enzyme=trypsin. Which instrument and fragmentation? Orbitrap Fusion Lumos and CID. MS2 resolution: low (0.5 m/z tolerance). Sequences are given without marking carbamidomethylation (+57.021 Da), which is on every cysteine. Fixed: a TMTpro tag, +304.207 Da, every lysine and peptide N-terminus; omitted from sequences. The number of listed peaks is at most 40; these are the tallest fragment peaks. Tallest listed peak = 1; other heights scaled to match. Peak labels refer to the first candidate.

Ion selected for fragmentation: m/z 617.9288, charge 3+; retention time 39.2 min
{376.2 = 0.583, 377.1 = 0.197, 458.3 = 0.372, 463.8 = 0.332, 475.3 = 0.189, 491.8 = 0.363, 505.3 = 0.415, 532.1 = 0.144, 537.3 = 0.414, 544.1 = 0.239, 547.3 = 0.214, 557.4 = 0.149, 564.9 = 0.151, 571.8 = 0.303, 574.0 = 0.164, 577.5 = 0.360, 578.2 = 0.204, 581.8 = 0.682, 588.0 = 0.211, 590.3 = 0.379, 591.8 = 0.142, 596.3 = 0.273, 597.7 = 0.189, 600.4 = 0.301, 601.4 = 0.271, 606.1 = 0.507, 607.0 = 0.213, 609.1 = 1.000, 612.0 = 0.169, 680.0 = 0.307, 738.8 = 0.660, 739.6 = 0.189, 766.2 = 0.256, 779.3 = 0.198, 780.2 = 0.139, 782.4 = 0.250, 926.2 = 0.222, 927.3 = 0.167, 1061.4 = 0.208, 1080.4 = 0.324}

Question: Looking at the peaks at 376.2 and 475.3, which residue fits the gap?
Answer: The gap is 99.1, which matches valine (V), residue mass 99.1.

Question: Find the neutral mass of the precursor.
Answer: 1850.765 Da, where the mass equals 3 times (m/z − 1.00728).

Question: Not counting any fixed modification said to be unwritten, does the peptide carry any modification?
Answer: No, none to report.

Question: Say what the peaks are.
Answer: 376.2 (y3); 475.3 (y4); 532.1 (y5); 779.3 (y7); 463.8 (y8++); 544.1 (y9++); 766.2 (b4); 537.3 (b6++); 738.8 (b10++); 782.4 (b11++); 609.1 (a3); 926.2 (b5 or y8); 612.0 (prec-H2O+++); 377.1 (y3 M+1)

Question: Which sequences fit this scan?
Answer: GCDECFCSGVSNR, probability 0.99